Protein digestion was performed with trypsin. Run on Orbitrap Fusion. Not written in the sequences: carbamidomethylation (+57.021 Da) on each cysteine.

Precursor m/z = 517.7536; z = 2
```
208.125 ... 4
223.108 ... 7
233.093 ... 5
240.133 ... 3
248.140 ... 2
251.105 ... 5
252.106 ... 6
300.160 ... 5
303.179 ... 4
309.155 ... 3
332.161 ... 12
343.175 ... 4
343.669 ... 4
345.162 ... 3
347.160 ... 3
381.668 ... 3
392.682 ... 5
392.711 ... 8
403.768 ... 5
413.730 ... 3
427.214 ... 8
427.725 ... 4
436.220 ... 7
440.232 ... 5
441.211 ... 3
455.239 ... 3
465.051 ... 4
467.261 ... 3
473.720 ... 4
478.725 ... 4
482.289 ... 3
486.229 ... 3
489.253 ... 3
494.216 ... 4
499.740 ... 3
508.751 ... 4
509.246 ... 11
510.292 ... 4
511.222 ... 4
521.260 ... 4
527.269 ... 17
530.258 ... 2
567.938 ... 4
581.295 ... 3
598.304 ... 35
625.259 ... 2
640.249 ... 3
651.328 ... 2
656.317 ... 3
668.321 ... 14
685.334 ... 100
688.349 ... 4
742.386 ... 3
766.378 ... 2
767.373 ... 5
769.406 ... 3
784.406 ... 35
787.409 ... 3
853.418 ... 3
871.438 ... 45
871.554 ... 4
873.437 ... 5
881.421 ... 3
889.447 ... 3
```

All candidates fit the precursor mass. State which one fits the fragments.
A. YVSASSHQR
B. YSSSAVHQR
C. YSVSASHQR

Answer: C

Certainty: high, 99%
Matched peaks: y2 (303.179); y3 (440.232); y4 (527.269); y5 (598.304); y6 (685.334); y6^2 (343.175); y7 (784.406); y7^2 (392.711); y8 (871.438); y8^2 (436.220); b2 (251.105); y6-NH3 (668.321); y7-NH3 (767.373); y8-H2O (853.418); y8-H2O^2 (427.214); b2-H2O (233.093); b3-H2O (332.161); a2 (223.108); parent-H2O^2 (508.751); parent-NH3^2 (509.246)